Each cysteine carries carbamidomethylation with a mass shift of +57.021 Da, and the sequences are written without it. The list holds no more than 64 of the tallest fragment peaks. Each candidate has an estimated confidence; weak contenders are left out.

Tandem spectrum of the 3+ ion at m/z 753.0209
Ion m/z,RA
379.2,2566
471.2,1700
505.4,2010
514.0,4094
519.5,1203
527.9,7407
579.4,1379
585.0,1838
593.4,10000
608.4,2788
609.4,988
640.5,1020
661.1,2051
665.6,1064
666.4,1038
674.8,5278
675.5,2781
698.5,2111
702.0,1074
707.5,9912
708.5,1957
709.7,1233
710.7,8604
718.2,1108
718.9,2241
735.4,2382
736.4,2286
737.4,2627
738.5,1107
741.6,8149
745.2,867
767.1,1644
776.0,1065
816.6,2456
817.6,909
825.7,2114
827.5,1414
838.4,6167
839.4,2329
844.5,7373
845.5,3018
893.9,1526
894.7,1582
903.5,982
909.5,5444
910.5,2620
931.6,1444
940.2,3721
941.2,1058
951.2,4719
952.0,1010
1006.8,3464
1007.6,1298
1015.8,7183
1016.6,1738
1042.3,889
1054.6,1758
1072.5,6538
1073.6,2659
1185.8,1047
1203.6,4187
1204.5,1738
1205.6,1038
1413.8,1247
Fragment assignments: {"y3 +GFR": 379.2, "y6 +END": 737.4, "y7 +T": 838.4, "y8 +A": 909.5, "y9 +Y": 1072.5, "y10 +M": 1203.6, "y12 +PL": 1413.8, "y13^2+ +H": 776.0, "y15^2+ +HV": 893.9, "y16^2+ +N": 951.2, "y17^2+ +E": 1015.8, "b7": 844.5, "b9 +PL": 1054.6, "b9^2+": 527.9, "b10 +M": 1185.8, "b10^2+": 593.4, "b11^2+ +Y": 674.8, "b12^2+ +A": 710.7, "b16^2+": 940.2, "b18^2+ +GF": 1042.3, "y12-18^2+": 698.5, "y13-18^2+": 767.1, "b4 or b8^2+": 471.2, "y5 or b5": 608.4, "y12^2+ or b6": 707.5, "b14-18^2+ or y14-18^2+": 816.6, "y14^2+ or b14^2+": 825.7, "y6 iso1": 738.5, "y7 iso1": 839.4, "b7 iso1": 845.5, "y8 iso1": 910.5, "y9 iso1": 1073.6, "y10 iso1": 1204.5}
Candidate sequences:
  NLENHVHPLMYATENDGFR - 0.99
Formula: C98H145N29O31S
Intensity explained: 69%
Bonds covered: 12 of 18
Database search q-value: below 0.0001
Order not fixed by the main ion series: N1-L2, H5-V6, P8-L9, E14-D16, G17-F18

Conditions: Source species: Staphylococcus aureus subsp. aureus str. Newman. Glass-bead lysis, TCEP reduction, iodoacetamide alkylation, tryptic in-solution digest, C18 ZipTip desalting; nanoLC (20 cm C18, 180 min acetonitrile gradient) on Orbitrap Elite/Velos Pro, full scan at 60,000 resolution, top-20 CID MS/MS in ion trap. The sample: strain: Newman; material: cells; medium: chemically defined medium without methionine; treatment: methionine addition after methionine deprivation; dose: 10 mM methionine; time: 240 min after methionine addition; method: Orbitrap Elite, label-free. Digestion: trypsin. Fragmentation method: CID. The fragment scans are low resolution (about ±0.5 m/z).